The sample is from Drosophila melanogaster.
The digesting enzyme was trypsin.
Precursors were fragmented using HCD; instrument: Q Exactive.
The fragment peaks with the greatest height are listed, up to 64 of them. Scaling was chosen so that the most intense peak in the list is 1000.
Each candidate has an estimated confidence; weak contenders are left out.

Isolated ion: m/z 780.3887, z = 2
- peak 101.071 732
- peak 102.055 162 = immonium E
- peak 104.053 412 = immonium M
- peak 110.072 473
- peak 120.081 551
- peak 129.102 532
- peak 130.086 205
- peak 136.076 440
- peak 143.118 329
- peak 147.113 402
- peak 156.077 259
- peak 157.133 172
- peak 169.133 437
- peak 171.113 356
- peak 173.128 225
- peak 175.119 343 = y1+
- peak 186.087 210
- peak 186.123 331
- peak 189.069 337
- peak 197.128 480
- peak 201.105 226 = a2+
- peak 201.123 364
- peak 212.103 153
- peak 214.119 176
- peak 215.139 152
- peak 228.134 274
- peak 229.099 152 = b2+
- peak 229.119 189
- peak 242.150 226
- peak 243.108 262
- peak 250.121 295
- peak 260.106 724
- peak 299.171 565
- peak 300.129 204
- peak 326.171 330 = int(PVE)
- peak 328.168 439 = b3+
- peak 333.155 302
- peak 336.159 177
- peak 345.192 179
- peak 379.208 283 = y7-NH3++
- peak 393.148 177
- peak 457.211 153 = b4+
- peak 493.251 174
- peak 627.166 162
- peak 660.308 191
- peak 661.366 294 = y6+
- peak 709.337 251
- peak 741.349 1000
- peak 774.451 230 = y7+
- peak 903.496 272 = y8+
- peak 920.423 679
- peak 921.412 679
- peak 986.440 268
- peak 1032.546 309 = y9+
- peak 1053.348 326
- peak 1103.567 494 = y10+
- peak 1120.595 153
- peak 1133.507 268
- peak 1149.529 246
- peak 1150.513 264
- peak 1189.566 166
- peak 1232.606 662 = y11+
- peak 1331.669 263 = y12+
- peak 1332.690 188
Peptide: MPVEAEELNTTGIR
How sure: firm
Other contenders: none
Molecular formula: C65H110N18O24S
Matched intensity: 24%
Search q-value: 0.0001
Order taken from the database: M1-P2, N9-I13